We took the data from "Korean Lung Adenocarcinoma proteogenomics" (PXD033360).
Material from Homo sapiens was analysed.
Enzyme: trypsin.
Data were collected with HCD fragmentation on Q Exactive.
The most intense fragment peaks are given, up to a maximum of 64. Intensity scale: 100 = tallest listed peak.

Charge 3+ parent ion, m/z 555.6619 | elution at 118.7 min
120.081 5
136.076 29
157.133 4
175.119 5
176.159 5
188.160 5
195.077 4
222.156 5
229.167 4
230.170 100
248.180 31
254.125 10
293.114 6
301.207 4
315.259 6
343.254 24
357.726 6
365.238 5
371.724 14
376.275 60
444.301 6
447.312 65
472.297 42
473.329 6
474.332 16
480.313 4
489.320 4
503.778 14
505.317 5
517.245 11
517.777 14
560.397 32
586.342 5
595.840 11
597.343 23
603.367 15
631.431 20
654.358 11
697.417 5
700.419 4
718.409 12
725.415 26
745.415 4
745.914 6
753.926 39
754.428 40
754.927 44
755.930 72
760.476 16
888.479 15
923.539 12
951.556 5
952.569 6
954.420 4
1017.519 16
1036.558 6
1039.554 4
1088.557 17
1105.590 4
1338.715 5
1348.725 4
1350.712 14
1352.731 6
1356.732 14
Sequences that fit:
1. (tmt)-LENRYEALAK(tmt) | almost certain
Modifications: a TMT 6/10/11-plex tag on the N-terminus and a TMT 6/10/11-plex tag on K10 | Monoisotopic mass: 1663.9663 Da | Error: -1.5 ppm | Backbone bonds with an ion: 9 of 9 | Protein match: Death-associated protein kinase 3 (DAPK3, O43293) | Location: 416-425 | Observed mass: 1663.964 Da | Residues whose order the peaks leave open: none
Ions assigned:
- 136.076: Imm-Y
- 230.170: intact tag
- 293.114: int(YE)
- 315.259: a1
- 343.254: b1
- 371.724: b4^2+
- 376.275: y1
- 444.301: a2
- 447.312: y2
- 472.297: b2
- 517.777: b6^2+
- 560.397: y3
- 586.342: b3
- 597.343: y8^2+
- 631.431: y4
- 725.415: b4-17
- 760.476: y5
- 888.479: b5-17
- 923.539: y6
- 1017.519: b6-17
- 1088.557: b7-17
- 1105.590: b7